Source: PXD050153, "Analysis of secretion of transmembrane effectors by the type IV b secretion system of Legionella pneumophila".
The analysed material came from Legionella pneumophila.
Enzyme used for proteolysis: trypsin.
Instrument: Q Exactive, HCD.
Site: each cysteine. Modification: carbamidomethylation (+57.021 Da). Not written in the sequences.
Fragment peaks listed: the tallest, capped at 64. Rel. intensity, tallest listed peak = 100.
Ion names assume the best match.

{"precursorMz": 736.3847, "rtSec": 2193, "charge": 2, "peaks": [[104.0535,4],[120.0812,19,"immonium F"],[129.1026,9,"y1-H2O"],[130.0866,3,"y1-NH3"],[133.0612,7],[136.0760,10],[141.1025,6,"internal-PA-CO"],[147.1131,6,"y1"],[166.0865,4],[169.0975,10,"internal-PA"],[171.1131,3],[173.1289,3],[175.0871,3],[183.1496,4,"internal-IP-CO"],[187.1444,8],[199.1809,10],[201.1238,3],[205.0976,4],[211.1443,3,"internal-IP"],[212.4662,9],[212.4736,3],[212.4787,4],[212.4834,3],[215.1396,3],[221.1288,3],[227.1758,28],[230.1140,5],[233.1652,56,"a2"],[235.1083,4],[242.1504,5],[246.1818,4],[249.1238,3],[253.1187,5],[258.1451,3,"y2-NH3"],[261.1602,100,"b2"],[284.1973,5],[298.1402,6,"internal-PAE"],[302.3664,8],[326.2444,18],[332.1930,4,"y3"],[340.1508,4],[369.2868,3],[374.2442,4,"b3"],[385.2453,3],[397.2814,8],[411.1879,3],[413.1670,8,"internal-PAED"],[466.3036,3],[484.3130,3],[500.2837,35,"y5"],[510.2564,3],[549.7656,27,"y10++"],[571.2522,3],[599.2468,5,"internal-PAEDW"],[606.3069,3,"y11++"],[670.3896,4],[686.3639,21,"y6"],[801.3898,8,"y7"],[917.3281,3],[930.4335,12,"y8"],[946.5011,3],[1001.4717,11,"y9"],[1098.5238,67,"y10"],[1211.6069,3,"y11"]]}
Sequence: IFIPAEDWPAGQK
Chance of being right: 0.99
PTMs: none; Calculated monoisotopic mass: 1470.7507 Da; Error: +2.8 ppm; Bond coverage: 9 of 12; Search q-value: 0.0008; Peptide ends: one end was not made by the enzyme; Order not shown by the fragments: I1-F2, P9-A10, G11-Q12